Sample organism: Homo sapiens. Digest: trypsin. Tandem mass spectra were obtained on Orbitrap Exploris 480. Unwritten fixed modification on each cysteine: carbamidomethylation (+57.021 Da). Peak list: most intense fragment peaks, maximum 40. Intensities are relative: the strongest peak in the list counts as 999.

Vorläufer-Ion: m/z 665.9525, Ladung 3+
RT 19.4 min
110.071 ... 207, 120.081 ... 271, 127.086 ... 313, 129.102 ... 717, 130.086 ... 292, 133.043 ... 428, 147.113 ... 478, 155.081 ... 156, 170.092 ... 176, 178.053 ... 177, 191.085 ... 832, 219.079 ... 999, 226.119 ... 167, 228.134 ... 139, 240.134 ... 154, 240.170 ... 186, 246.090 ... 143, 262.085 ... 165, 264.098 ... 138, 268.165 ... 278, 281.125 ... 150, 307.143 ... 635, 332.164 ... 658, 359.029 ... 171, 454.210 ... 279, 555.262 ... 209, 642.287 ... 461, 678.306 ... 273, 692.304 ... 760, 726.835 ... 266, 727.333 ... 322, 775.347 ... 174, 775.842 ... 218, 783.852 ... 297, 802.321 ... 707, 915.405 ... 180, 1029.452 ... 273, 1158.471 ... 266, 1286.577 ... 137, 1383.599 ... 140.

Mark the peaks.
y1 at 147.113 | y2 at 307.143 | y3 at 454.210 | y4 at 555.262 | y5 at 642.287 | y6 at 802.321 | y7 at 915.405 | y8 at 1029.452 | y9 at 1158.471 | y10 at 1286.577 | b2 at 219.079 | b3 at 332.164 | y1-H2O at 129.102 | y1-NH3 at 130.086 | y11-H3PO4++ at 678.306 | y12-H3PO4++ at 726.835 | y13-H3PO4++ at 783.852 | b2-CH4SO at 155.081 | b3-CH4SO at 268.165 | a2 at 191.085 | int(IN) at 228.134 | imm F at 120.081 | imm C(cam) at 133.043 | y12-H3PO4++ 13C at 727.333

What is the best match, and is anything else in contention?
M[Oxidation]AINPS[Phospho]KENLCSTFCK (99%)

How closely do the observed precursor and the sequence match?
Calculated m/z 665.9507 implies an error of +2.8 ppm.

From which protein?
Alpha-S2-casein (CSN1S2, P02663, Bos taurus), residues 41 to 56.

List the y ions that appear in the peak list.
y1, y2, y3, y4, y5, y6, y7, y8, y9 and y10.

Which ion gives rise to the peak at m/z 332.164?
Peak at m/z 332.164, assigned b3: the first 3 residues (MAI), charge 1+.